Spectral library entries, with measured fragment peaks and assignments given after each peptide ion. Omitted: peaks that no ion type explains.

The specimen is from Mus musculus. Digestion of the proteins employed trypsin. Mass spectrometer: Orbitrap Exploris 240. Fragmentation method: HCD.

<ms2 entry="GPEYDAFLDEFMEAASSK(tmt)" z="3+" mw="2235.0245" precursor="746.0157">
<mz_values>120.081 136.076 155.081 173.092 201.087 227.102 229.118 230.170 233.095 245.077 261.090 284.124 332.127 334.140 358.161 376.275 390.165 392.145 408.158 419.192 447.186 463.308 505.193 532.329 544.202 550.339 562.215 576.230 603.367 621.377 633.251 674.402 692.413 780.320 803.439 821.456 893.406 952.495 1008.430 1119.463 1137.473 1284.539</mz_values>
<intensity_values>999 77 134 52 55 99 49 281 51 143 157 141 53 37 44 503 65 82 36 45 40 586 102 57 45 978 84 37 52 607 63 47 364 106 65 185 58 45 86 46 158 69</intensity_values>
<ion>"imm. F" "imm. Y" "b2" "EA-CO internal" "EA internal" "PE internal" "LD internal" "whole tag" "ME-CO internal" "DE internal" "ME internal" "b3" "MEA internal" "DAF internal" "LDE internal" "y1" "PEY internal" "DEF internal" "EFM internal" "a4" "b4" "y2" "PEYD internal" "y3-H2O" "b5-H2O" "y3" "b5" "PEYDA internal" "y4-H2O" "y4" "b6" "y5-H2O" "y5" "b7" "y6-H2O" "y6" "b8" "y7" "b9" "b10-H2O" "b10" "b11"</ion>
</ms2>
Reliability: 0.99

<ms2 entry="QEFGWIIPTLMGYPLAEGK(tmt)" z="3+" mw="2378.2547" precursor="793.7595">
<mz_values>120.080 136.075 159.091 181.097 183.149 199.107 211.143 230.113 230.169 241.081 244.107 258.108 282.180 294.180 312.191 376.275 391.175 422.259 433.296 445.170 504.260 562.338 631.248 633.375 648.276 743.349 744.336 746.459 761.356 843.511 856.429 874.442 1063.596</mz_values>
<intensity_values>428 762 299 194 414 128 222 65 338 65 60 152 100 124 114 176 102 133 613 97 60 506 137 739 98 73 66 257 161 999 70 121 126</intensity_values>
<ion>"imm. F" "imm. Y" "imm. W" "PT-H2O internal" "IP-CO internal" "PT internal" "IP internal" "a2" "whole tag" "b2-NH3" "GW internal" "b2" "PLA internal" "IPT-H2O internal" "IPT internal" "y1" "FGW internal" "y6++" "y2" "b4-NH3" "FGWI internal" "y3" "b5-NH3" "y4" "b5" "b6-H2O" "b6-NH3" "y5" "b6" "y6" "b7-H2O" "b7" "y8"</ion>
</ms2>
Reliability: 0.99

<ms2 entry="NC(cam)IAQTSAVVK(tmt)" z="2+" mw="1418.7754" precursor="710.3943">
<mz_values>133.043 230.170 247.085 258.054 275.081 376.275 388.164 459.202 475.344 574.413 645.449 732.480 833.528 944.566 961.588 1032.624</mz_values>
<intensity_values>116 999 146 70 985 797 420 102 621 349 338 416 485 135 196 279</intensity_values>
<ion>"imm. C(cam)" "whole tag" "a2" "b2-NH3" "b2" "y1" "b3" "b4" "y2" "y3" "y4" "y5" "y6" "y7-NH3" "y7" "y8"</ion>
</ms2>
Reliability: 0.99

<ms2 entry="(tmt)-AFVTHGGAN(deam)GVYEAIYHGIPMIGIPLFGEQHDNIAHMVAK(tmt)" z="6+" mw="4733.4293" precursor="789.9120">
<mz_values>110.071 120.081 136.075 183.149 195.087 201.105 211.144 229.100 230.170 358.151 376.275 393.228 399.206 407.743 421.739 447.312 450.250 485.769 543.282 546.381 547.344 571.793 621.326 648.391 673.337 677.421 682.868 692.343 702.858 730.038 767.379 802.898 806.069 814.480 839.929 859.440 885.517 913.465 940.972 1018.531 1038.012 1085.555 1094.552 1112.644 1227.668</mz_values>
<intensity_values>999 124 182 183 96 105 131 135 104 62 164 71 166 73 98 353 171 156 265 361 109 156 168 234 74 328 86 386 93 264 253 394 78 205 156 183 187 158 98 305 104 71 131 65 63</intensity_values>
<ion>"imm. H" "imm. F" "imm. Y" "IP-CO internal" "HG internal" "PM-CO internal" "IP internal" "PM internal" "whole tag" "YHG internal" "y1" "b5++" "GIPM internal" "y5++" "b6++" "y2" "b7++" "b8++" "b9++" "y3" "b3" "b10++" "b11++" "b4" "b17+++" "y4" "y10++" "b18+++" "b12++" "b19+++" "b13++" "b14++" "b21+++" "y5" "y13++" "b15++" "y6" "y14++" "b16++" "y16++" "b18++" "b9" "b19++" "y8" "y9"</ion>
</ms2>
Reliability: 0.99

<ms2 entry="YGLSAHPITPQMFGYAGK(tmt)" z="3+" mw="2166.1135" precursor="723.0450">
<mz_values>110.071 120.081 136.076 193.097 198.123 205.097 221.092 226.118 230.170 235.119 296.135 312.192 357.159 376.275 433.297 504.334 537.302 583.302 601.309 629.304 667.397 726.356 811.446 839.441 871.487 912.493 917.487 922.477 940.487 1002.529 1165.600 1296.641</mz_values>
<intensity_values>225 548 936 159 58 51 132 316 329 60 44 71 50 204 999 953 48 52 190 368 273 49 52 129 241 57 88 161 280 105 222 67</intensity_values>
<ion>"imm. H" "imm. F" "imm. Y" "a2" "PQ-CO internal" "FG internal" "b2" "PQ internal" "whole tag" "HP internal" "SAH internal" "PIT internal" "PQM internal" "y1" "y2" "y3" "PITPQ internal" "b11++" "a6" "b6" "y4" "b7" "a8" "b8" "y6" "a9" "y15++" "b9-H2O" "b9" "y7" "b11" "b12"</ion>
</ms2>
Reliability: 0.99